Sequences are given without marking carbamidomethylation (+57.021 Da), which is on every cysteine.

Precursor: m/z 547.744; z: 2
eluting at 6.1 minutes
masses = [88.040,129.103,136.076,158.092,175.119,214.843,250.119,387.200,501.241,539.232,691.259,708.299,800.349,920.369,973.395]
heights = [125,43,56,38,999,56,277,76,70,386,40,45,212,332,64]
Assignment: NYCRNPDR, probability 90%
Modifications: only the fixed ones
Molecular formula: C43H67N17O15S
Intensity explained: 93%
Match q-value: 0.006
Neutral mass: 1093.473 Da
Residues whose order the peaks leave open: N1-R4, P6-D7
Peaks accounted for: imm. D (88.040) | imm. Y (136.076) | y_1-NH3 (158.092) | y_1 (175.119) | a_2 (250.119) | y_3 (387.200) | y_4 (501.241) | parent-NH3++ (539.232) | b_5-NH3 (691.259) | y_6-NH3 (800.349) | b_7 (920.369)

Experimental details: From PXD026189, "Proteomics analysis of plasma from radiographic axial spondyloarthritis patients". Material from Homo sapiens was analysed. Sample conditions: material: depleted plasma; time: baseline; treatment: none (pre-treatment); clinical group: axial spondyloarthritis, responder. Enzyme: trypsin. Which instrument? Q Exactive HF.